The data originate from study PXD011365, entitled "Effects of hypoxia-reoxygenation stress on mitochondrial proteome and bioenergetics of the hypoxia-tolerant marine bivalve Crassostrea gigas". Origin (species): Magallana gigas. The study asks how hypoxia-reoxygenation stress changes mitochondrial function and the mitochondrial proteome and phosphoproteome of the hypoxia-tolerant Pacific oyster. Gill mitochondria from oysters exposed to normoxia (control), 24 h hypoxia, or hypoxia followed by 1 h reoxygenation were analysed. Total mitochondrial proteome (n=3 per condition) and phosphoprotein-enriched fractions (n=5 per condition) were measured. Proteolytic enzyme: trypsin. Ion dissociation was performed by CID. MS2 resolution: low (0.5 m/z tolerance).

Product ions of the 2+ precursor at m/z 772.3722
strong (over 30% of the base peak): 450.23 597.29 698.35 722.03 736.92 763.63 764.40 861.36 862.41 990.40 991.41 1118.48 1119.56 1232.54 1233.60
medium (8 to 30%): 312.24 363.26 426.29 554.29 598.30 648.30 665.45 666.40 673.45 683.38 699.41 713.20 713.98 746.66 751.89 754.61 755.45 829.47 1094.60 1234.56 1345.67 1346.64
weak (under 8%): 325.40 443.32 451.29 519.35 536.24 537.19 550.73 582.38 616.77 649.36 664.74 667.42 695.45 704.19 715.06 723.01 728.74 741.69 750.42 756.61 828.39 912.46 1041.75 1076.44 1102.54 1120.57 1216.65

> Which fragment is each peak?
363.26: y3+, 450.23: y4+, 597.29: y5+, 698.35: y6+, 861.36: y7+, 990.40: y8+, 1118.48: y9+, 1232.54: y10+, 616.77: y10++, 1345.67: y11+, 673.45: y11++, 722.03: y12++, 312.24: b3+, 426.29: b4+, 554.29: b5+, 683.38: b6+, 1094.60: b9+, 550.73: y9-H2O++, 536.24: b5-H2O+, 666.40: b6-NH3+, 828.39: b7-H2O+, 1076.44: b9-H2O+, 763.63: p-H2O++, 451.29: y4+ isotope, 598.30: y5+ isotope, 667.42: b6-NH3+ isotope, 699.41: y6+ isotope, 862.41: y7+ isotope, 991.41: y8+ isotope, 1119.56: y9+ isotope, 1233.60: y10+ isotope, 1346.64: y11+ isotope

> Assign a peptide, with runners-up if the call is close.
TPLNQEYTFSSTR - confident

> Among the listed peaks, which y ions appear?
y3, y4, y5, y6, y7, y8, y9, y10, y11 and y12.